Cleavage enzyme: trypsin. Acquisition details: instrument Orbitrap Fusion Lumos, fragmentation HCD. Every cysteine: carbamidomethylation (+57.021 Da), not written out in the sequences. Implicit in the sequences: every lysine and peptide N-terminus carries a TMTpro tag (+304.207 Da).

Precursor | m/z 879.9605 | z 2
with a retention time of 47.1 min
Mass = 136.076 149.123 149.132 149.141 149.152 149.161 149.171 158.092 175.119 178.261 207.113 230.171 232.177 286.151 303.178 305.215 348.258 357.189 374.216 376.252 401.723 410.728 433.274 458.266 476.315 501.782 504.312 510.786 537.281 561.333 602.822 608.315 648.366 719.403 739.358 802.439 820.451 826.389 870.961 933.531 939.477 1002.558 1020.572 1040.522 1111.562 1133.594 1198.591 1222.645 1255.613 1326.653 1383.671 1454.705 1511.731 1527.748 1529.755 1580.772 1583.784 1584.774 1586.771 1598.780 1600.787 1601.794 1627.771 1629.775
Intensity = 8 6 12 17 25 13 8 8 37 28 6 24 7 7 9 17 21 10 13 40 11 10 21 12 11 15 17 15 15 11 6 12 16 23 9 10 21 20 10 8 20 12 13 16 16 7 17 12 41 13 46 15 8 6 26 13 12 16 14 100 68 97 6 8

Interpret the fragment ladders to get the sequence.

With m/z 879.9605 and charge 2+, the precursor has a neutral mass of 1757.906 Da.

y series, C-terminal end first, starting from the mass of water plus a proton (19.018):
y1 175.119: +156.101 = R
y? 303.178: +128.059 = a gap that fits Q, or A + G (order open)
y? 374.216: +71.038 = A
y? 537.281: +163.065 = Y
y? 608.315: +71.034 = A
y? 739.358: +131.043 = M
y? 826.389: +87.031 = S
y? 939.477: +113.088 = L/I
y? 1040.522: +101.045 = T
y? 1111.562: +71.040 = A
y? 1198.591: +87.029 = S
y? 1255.613: +57.022 = G
y? 1326.653: +71.040 = A
y? 1383.671: +57.018 = G
What remains between the final y ion and the whole peptide (MH+)? 375.24 = A with the terminal +304.21

The b ladder begins at 1.007 (a proton) and is read from the N-terminus:
b1 376.252: +375.245 = A with the terminal +304.21
b2 433.274: +57.022 = G
b3 504.312: +71.038 = A
b4 561.333: +57.021 = G
b5 648.366: +87.033 = S
b6 719.403: +71.037 = A
b7 820.451: +101.048 = T
b8 933.531: +113.080 = L/I
b9 1020.572: +87.041 = S
b11 1222.645: +202.073 = a gap that fits A + M, or D + S (order open)

Together the steps give AGAGSATLSMAYA{128.059}R, with each open stretch written as its mass. Each L may be isoleucine.

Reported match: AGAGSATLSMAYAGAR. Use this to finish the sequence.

The gap of 128.059 is GA, calculated 128.059.
Peptide mass: 1757.906 Da (calculated).

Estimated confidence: secure
Peak identities:
136.076 Imm-Y
158.092 y1-NH3
175.119 y1
286.151 y3-NH3
303.178 y3
305.215 cleaved tag
348.258 a1
357.189 y4-NH3
374.216 y4
376.252 b1
433.274 b2
476.315 a3
504.312 b3
537.281 y5
561.333 b4
608.315 y6
648.366 b5
719.403 b6
739.358 y7
802.439 b7-H2O
820.451 b7
826.389 y8
870.961 precursor-H2O^2
933.531 b8
939.477 y9
1002.558 b9-H2O
1020.572 b9
1040.522 y10
1111.562 y11
1133.594 b10-H2O
1198.591 y12
1222.645 b11
1255.613 y13
1326.653 y14
1383.671 y15